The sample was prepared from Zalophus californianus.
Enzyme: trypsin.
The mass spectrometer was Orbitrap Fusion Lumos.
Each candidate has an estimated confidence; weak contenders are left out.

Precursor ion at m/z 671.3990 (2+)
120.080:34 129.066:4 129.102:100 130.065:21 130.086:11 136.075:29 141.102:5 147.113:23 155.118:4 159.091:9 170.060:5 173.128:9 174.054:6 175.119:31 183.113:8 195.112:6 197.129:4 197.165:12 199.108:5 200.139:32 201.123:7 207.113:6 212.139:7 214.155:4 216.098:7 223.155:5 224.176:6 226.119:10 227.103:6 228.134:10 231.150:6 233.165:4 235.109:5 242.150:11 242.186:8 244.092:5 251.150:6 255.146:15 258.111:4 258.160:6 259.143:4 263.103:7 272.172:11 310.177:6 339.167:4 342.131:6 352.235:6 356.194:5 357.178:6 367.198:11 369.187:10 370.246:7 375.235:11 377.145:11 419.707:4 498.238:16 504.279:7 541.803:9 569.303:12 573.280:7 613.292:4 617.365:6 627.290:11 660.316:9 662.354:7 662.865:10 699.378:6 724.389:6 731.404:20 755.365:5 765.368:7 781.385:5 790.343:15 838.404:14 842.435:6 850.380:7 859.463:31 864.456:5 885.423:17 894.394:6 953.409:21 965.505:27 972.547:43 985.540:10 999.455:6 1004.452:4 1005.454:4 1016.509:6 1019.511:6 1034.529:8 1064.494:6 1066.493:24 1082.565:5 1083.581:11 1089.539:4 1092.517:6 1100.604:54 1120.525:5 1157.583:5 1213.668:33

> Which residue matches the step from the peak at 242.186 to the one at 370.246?
Observed 128.060, residue mass 128.059, matched to glutamine (Q).

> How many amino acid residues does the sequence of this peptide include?
It contains 11 residues.

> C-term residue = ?
R, that is, arginine.

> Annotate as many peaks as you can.
175.12 = y1, 224.18 = b2-18, 242.19 = b2, 339.17 = internal-NLE-18, 352.24 = b3-18, 356.19 = internal-LQN, 357.18 = internal-NLE, 370.25 = b3, 375.24 = y3, 504.28 = y4, 541.80 = y9-18^2, 617.37 = y5, 731.40 = y6, 842.44 = y7-17, 859.46 = y7, 972.55 = y8, 1083.58 = y9-17, 1100.60 = y9

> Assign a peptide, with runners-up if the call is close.
KLQLQNLESLR
Assignment confidence: 99%
Another precursor seems to contribute: KFLYYEMGYK (2+), giving 147.11 = y1, 310.18 = y2, 367.20 = y3, 498.24 = y4, 790.34 = y6, 953.41 = y7, 1066.49 = y8